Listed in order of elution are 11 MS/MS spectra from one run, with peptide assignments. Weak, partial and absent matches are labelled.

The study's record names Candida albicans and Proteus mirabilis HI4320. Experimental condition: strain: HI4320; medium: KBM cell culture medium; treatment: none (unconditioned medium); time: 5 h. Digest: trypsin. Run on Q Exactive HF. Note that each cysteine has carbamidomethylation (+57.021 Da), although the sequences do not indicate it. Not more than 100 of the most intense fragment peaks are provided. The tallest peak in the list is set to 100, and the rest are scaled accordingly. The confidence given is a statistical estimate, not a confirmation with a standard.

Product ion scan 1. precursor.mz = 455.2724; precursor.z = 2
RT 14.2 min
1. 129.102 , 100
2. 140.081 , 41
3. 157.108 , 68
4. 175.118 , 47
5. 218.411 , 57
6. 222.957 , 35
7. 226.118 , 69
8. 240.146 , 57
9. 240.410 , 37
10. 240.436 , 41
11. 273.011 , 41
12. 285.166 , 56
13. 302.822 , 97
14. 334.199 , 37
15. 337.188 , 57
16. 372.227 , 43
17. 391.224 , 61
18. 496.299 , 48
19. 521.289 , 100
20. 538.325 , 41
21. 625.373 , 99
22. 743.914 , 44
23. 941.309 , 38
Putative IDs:
#1 RQPRPQK (0.80)
Neutral mass: 908.530 Da
Labelled peaks: 372.227 -> y3, 625.373 -> y5, 285.166 -> b2, 538.325 -> b4, 129.102 -> y1-H2O, 521.289 -> b4-NH3

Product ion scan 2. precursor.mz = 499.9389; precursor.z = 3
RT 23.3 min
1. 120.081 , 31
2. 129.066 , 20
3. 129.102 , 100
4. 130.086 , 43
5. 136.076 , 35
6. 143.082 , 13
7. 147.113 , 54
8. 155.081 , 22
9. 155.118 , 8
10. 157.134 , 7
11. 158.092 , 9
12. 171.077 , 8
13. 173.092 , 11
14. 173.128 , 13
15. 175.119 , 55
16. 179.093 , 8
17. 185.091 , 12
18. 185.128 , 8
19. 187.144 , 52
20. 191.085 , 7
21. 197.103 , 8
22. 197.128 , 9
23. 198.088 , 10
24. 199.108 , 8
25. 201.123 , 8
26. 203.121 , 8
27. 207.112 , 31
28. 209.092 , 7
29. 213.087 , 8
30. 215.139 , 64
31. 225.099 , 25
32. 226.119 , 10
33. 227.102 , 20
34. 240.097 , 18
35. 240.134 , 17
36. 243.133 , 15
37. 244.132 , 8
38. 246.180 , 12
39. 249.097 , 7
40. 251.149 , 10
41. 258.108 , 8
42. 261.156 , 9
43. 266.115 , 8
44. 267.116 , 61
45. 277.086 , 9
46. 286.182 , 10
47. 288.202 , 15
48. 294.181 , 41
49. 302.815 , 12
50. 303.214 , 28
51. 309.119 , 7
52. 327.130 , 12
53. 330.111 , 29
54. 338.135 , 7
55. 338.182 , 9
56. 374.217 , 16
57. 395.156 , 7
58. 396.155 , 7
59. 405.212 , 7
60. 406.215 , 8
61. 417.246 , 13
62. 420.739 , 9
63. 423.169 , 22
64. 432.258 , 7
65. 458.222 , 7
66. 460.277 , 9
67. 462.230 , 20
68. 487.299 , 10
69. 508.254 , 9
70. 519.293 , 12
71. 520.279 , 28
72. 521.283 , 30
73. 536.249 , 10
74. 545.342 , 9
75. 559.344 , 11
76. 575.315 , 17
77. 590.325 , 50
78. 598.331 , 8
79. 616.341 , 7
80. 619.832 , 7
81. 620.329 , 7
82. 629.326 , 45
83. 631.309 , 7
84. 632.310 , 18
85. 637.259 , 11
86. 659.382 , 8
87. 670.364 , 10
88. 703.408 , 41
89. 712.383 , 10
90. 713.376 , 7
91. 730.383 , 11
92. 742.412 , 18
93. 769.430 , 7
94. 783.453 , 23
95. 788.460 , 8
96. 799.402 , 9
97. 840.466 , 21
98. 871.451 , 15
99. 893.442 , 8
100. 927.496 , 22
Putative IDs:
#1 IEQSLSHLATDRK (0.99)
Neutral mass: 1496.795 Da
Labelled peaks: 147.113 -> y1, 303.214 -> y2, 519.293 -> y4, 590.325 -> y5, 703.408 -> y6, 840.466 -> y7, 420.739 -> y7++, 927.496 -> y8, 243.133 -> b2, 458.222 -> b4, 129.102 -> y1-H2O, 130.086 -> y1-NH3, 619.832 -> y11-NH3++, 215.139 -> a2, 338.182 -> LSH internal, 620.329 -> y11-NH3++ M+1
Probably co-isolated: DPQQHYNELAQR, charge 3, m/z 500.24; its peaks: 175.119 -> y1, 213.087 -> b2, 374.217 -> y3, 487.299 -> y4, 616.341 -> y5, 730.383 -> y6, 893.442 -> y7

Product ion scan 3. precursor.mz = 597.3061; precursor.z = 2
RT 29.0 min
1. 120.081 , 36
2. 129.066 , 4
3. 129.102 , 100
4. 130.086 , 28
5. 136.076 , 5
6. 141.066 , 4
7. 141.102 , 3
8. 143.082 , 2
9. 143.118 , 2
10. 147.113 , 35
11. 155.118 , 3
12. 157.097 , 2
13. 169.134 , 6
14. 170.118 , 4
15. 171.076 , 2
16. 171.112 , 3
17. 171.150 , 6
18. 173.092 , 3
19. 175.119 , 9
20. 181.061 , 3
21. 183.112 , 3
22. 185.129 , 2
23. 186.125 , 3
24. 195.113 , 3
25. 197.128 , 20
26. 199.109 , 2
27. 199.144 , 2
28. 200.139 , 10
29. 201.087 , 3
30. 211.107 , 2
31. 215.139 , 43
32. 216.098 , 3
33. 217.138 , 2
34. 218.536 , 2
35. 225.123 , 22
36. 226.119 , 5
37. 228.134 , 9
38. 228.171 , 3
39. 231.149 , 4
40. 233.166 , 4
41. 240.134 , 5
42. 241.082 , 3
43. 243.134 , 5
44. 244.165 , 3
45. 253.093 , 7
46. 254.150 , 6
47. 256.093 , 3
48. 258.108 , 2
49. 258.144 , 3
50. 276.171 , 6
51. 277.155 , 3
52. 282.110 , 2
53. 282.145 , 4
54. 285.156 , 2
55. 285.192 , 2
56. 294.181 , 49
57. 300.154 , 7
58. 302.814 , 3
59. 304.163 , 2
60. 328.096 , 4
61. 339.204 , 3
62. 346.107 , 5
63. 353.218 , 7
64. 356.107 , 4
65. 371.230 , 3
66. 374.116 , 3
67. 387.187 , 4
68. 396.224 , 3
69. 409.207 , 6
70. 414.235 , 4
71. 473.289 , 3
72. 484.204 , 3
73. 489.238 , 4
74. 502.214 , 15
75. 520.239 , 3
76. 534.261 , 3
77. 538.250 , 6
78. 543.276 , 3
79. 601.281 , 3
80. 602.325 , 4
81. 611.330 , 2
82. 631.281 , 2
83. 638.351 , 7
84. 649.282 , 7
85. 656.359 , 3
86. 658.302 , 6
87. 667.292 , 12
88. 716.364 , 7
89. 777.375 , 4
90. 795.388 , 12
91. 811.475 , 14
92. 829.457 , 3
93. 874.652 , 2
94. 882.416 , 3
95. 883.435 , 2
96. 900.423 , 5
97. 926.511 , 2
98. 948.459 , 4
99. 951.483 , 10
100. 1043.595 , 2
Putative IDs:
#1 ELGVKEEDFK (0.99)
Neutral mass: 1192.598 Da
Labelled peaks: 147.113 -> y1, 294.181 -> y2, 409.207 -> y3, 538.250 -> y4, 667.292 -> y5, 795.388 -> y6, 951.483 -> y8, 243.134 -> b2, 300.154 -> b3, 656.359 -> b6, 900.423 -> b8, 129.102 -> y1-H2O, 130.086 -> y1-NH3, 276.171 -> y2-H2O, 277.155 -> y2-NH3, 520.239 -> y4-H2O, 649.282 -> y5-H2O, 777.375 -> y6-H2O, 225.123 -> b2-H2O, 282.145 -> b3-H2O, 638.351 -> b6-H2O, 882.416 -> b8-H2O, 215.139 -> a2, 143.118 -> LG-CO internal, 157.097 -> GV internal, 171.112 -> LG internal, 228.171 -> VK internal, 240.134 -> KE-H2O internal, 258.144 -> KE internal, 285.192 -> GVK internal, 356.107 -> EED-H2O internal, 374.116 -> EED internal, 387.187 -> KEE internal, 414.235 -> GVKE internal, 502.214 -> KEED internal, 120.081 -> F immonium

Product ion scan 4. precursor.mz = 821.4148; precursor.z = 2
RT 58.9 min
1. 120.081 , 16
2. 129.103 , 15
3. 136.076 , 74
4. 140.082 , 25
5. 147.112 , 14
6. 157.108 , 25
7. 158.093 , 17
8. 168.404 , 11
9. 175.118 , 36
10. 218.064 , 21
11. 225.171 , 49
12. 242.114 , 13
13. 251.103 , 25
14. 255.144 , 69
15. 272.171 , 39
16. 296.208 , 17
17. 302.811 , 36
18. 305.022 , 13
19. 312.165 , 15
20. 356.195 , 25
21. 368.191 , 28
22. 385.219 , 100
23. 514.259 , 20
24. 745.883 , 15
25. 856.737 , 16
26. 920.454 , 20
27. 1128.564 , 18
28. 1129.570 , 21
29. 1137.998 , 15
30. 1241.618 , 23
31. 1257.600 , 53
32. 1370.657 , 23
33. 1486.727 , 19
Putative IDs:
#1 RIDEFSATYSVTPR (0.90)
Neutral mass: 1640.815 Da
Labelled peaks: 175.118 -> y1, 272.171 -> y2, 1128.564 -> y10, 1257.600 -> y11, 385.219 -> b3, 514.259 -> b4, 920.454 -> b8, 1370.657 -> b12, 157.108 -> y1-H2O, 158.093 -> y1-NH3, 255.144 -> y2-NH3, 356.195 -> y3-NH3, 368.191 -> b3-NH3, 251.103 -> YS internal, 120.081 -> F immonium, 136.076 -> Y immonium, 1129.570 -> y10 M+1

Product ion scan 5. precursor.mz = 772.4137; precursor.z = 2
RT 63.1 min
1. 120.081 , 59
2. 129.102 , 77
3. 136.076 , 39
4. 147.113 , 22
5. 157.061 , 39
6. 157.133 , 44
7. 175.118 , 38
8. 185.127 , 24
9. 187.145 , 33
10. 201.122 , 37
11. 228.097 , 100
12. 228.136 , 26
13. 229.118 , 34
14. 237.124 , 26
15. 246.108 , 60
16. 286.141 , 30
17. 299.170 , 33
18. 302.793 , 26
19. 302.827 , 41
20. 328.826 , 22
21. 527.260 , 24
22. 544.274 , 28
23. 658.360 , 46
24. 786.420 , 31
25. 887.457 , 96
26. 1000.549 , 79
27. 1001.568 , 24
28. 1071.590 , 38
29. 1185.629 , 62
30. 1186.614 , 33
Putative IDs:
#1 SSALNALTQQNGLAR (0.99)
Neutral mass: 1542.813 Da
Labelled peaks: 175.118 -> y1, 658.360 -> y6, 786.420 -> y7, 887.457 -> y8, 1000.549 -> y9, 1071.590 -> y10, 1185.629 -> y11, 246.108 -> b3, 544.274 -> b6, 157.061 -> b2-H2O, 228.097 -> b3-H2O, 157.133 -> AL-CO internal, 185.127 -> AL internal, 299.170 -> ALN internal

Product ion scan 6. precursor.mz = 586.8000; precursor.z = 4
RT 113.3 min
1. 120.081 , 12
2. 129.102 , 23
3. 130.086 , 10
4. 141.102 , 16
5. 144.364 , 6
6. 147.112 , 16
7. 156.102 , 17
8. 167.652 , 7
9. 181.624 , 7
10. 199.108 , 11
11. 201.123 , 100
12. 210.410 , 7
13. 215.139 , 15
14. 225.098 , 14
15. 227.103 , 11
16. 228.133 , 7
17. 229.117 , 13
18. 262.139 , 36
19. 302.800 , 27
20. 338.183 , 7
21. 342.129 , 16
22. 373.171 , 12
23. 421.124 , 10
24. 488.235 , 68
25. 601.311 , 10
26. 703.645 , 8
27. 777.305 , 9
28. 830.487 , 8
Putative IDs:
#1 DILSHTIGINHNDELALPEDK (0.90)
Neutral mass: 2343.171 Da
Labelled peaks: 147.112 -> y1, 262.139 -> y2, 488.235 -> y4, 601.311 -> y5, 229.117 -> b2, 129.102 -> y1-H2O, 130.086 -> y1-NH3, 373.171 -> y3-H2O, 201.123 -> a2, 199.108 -> PE-CO internal, 215.139 -> TI internal, 225.098 -> SH internal, 227.103 -> PE internal, 228.133 -> IN internal, 338.183 -> LSH internal, 342.129 -> PED internal

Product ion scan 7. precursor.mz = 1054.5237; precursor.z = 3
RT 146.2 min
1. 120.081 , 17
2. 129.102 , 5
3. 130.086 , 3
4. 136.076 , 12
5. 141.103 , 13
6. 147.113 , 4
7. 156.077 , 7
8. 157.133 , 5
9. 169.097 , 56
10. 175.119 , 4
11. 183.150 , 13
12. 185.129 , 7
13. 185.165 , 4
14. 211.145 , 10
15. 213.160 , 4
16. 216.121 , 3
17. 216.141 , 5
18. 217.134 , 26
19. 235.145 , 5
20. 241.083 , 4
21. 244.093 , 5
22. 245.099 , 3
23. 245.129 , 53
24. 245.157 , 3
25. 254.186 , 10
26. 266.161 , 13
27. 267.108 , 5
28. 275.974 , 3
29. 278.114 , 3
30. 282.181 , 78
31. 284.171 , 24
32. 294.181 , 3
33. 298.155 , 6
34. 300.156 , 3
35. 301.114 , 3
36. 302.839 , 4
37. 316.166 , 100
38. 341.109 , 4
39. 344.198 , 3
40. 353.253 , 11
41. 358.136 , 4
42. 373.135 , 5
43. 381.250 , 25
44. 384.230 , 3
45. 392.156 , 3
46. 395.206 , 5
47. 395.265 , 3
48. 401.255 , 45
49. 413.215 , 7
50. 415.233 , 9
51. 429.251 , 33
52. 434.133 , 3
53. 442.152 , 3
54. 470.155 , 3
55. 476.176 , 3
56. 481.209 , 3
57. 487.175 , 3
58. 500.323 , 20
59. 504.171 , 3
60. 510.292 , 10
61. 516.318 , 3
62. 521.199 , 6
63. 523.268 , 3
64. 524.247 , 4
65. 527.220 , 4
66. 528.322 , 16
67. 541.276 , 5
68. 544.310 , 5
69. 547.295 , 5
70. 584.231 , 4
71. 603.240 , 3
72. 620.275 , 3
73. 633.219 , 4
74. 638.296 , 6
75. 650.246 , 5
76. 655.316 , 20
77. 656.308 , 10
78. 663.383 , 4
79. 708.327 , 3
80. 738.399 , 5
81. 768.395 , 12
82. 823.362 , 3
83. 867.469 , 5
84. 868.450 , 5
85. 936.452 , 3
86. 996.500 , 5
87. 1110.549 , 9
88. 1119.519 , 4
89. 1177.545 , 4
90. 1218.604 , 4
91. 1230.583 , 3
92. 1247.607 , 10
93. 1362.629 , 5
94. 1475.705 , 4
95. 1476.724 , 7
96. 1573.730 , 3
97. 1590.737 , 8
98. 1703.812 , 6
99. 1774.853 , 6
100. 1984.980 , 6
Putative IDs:
#1 FPAIVYGGNEEPIAIDLDHNEVINQEHK (0.99)
Neutral mass: 3160.549 Da
Labelled peaks: 147.113 -> y1, 284.171 -> y2, 413.215 -> y3, 541.276 -> y4, 655.316 -> y5, 768.395 -> y6, 867.469 -> y7, 996.500 -> y8, 1110.549 -> y9, 1247.607 -> y10, 1362.629 -> y11, 1475.705 -> y12, 1590.737 -> y13, 1703.812 -> y14, 1774.853 -> y15, 1984.980 -> y17, 245.129 -> b2, 316.166 -> b3, 429.251 -> b4, 528.322 -> b5, 1177.545 -> b11, 129.102 -> y1-H2O, 130.086 -> y1-NH3, 266.161 -> y2-H2O, 395.206 -> y3-H2O, 523.268 -> y4-H2O, 524.247 -> y4-NH3, 638.296 -> y5-NH3, 1230.583 -> y10-NH3, 1573.730 -> y13-NH3, 298.155 -> b3-H2O, 217.134 -> a2, 401.255 -> a4, 500.323 -> a5, 141.103 -> PA-CO internal, 157.133 -> AI-CO internal, 169.097 -> PA internal, 183.150 -> PI-CO internal, 185.129 -> AI internal, 185.165 -> IV-CO internal, 211.145 -> PI internal, 213.160 -> IV internal, 244.093 -> NE internal, 267.108 -> EH internal, 278.114 -> YGG internal, 282.181 -> PAI internal, 300.156 -> AID internal, 301.114 -> GNE internal, 358.136 -> GGNE internal, 373.135 -> NEE internal, 381.250 -> PAIV internal, 392.156 -> YGGN internal, 395.265 -> PIAI internal, 510.292 -> PIAID internal, 544.310 -> PAIVY internal, 120.081 -> F immonium, 136.076 -> Y immonium

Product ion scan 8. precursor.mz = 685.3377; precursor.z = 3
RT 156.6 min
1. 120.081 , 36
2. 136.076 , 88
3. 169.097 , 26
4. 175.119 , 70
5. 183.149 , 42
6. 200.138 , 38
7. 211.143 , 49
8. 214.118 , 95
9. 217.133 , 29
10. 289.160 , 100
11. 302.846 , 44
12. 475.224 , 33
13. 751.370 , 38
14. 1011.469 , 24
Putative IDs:
#1 QQQTIYAPLMEYIADNR (0.90)
Neutral mass: 2052.991 Da
Labelled peaks: 175.119 -> y1, 289.160 -> y2, 475.224 -> y4, 751.370 -> y6, 169.097 -> AP internal, 183.149 -> PL-CO internal, 211.143 -> PL internal, 136.076 -> Y immonium

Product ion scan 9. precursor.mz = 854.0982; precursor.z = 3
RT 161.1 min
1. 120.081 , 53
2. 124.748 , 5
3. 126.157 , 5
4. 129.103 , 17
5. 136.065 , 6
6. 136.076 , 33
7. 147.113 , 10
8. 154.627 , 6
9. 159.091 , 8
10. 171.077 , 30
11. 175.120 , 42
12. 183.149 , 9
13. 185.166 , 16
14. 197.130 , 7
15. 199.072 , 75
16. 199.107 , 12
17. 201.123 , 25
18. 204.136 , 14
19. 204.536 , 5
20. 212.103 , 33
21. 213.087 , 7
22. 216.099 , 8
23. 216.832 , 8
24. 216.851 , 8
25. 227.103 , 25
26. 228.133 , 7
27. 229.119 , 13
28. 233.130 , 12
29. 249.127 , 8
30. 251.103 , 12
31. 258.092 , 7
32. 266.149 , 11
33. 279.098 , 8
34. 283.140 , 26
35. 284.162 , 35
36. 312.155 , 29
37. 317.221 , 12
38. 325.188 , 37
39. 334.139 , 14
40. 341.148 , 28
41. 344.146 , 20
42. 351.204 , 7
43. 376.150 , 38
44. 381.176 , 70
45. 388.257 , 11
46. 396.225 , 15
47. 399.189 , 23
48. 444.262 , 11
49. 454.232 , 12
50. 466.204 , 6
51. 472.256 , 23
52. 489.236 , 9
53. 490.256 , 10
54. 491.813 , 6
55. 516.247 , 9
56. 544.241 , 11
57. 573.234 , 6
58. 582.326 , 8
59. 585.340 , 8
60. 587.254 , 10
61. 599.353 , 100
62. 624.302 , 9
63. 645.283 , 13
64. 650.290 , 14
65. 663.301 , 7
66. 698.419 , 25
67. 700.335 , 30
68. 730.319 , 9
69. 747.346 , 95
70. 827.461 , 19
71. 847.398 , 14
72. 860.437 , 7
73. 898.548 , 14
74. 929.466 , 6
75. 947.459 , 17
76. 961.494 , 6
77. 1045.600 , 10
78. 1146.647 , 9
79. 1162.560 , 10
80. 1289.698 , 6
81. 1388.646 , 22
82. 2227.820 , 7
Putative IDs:
#1 VLPYDPNLFIPENTSIPCSLDR (0.90)
Neutral mass: 2559.273 Da
Labelled peaks: 175.120 -> y1, 490.256 -> y4, 650.290 -> y5, 747.346 -> y6, 860.437 -> y7, 947.459 -> y8, 1162.560 -> y10, 1388.646 -> y12, 472.256 -> y4-H2O, 730.319 -> y6-NH3, 929.466 -> y8-H2O, 516.247 -> y9-NH3++, 185.166 -> a2, 325.188 -> PNL internal, 341.148 -> PEN internal, 376.150 -> PYD internal, 454.232 -> IPEN internal, 489.236 -> LPYD internal, 573.234 -> PCSLD internal, 585.340 -> PNLFI internal, 120.081 -> F immonium, 136.076 -> Y immonium

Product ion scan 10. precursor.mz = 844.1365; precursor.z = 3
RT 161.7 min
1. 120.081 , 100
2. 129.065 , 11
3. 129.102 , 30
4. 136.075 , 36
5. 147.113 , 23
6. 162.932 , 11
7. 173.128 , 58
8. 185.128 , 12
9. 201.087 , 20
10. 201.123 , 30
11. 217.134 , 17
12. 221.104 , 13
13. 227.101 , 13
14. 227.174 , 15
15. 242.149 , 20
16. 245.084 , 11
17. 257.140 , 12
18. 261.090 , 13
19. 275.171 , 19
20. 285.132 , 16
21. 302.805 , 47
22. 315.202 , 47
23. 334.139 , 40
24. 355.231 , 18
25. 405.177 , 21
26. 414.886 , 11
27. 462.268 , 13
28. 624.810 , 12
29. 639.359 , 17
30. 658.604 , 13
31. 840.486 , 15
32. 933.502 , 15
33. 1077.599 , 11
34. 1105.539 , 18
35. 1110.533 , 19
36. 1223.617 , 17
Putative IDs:
#1 ADFALAHQQQLIQLLIQHFPAK (0.90)
Neutral mass: 2529.388 Da
Labelled peaks: 147.113 -> y1, 315.202 -> y3, 462.268 -> y4, 334.139 -> b3, 405.177 -> b4, 1110.533 -> b10, 1223.617 -> b11, 129.102 -> y1-H2O, 201.123 -> y2-NH3, 120.081 -> F immonium

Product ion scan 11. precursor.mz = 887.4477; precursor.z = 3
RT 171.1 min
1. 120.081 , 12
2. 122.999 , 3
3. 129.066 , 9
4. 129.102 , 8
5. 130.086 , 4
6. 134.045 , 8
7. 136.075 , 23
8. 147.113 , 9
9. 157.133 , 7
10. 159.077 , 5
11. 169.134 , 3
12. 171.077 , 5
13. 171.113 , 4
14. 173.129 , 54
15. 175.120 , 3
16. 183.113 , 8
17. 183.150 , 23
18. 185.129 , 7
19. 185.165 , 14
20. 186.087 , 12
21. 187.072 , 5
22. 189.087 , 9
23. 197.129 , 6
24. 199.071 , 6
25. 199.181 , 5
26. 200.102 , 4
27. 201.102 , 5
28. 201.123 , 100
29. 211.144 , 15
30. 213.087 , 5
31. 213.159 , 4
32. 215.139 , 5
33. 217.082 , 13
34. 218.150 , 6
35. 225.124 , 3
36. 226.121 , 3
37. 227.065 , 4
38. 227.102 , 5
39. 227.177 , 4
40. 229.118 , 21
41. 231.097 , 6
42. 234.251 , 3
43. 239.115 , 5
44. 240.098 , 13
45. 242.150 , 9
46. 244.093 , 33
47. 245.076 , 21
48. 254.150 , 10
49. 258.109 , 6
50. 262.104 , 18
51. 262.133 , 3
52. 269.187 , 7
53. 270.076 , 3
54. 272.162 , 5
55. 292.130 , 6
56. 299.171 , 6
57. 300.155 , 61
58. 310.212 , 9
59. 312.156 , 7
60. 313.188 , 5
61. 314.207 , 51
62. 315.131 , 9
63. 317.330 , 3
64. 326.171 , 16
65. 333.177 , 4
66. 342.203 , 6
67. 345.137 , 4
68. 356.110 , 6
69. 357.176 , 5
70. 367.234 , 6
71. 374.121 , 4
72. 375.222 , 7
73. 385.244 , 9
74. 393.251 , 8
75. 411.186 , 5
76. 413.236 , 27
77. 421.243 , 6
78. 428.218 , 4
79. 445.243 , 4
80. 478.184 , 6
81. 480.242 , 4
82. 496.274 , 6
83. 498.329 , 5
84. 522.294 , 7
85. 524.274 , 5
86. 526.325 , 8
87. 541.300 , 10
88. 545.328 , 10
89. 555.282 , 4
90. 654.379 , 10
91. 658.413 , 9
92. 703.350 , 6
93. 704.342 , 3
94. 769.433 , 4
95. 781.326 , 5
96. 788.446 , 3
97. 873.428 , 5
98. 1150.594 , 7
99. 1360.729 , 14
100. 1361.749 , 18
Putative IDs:
#1 LDALIQPIVTEYQADQLSALSEQD (0.90)
Neutral mass: 2659.321 Da
Labelled peaks: 134.045 -> y1, 262.104 -> y2, 478.184 -> y4, 229.118 -> b2, 300.155 -> b3, 413.236 -> b4, 526.325 -> b5, 654.379 -> b6, 244.093 -> y2-H2O, 245.076 -> y2-NH3, 374.121 -> y3-NH3, 201.123 -> a2, 272.162 -> a3, 385.244 -> a4, 498.329 -> a5, 310.212 -> PIV internal, 315.131 -> QAD internal, 357.176 -> DQL internal, 428.218 -> ADQL internal, 136.075 -> Y immonium
Probably co-isolated: TVLVPIDFTELGLLDK, charge 2, m/z 887.01; its peaks: 147.113 -> y1, 314.207 -> b3, 375.222 -> y3, 545.328 -> y5, 658.413 -> y6, 1150.594 -> y10, 1360.729 -> y12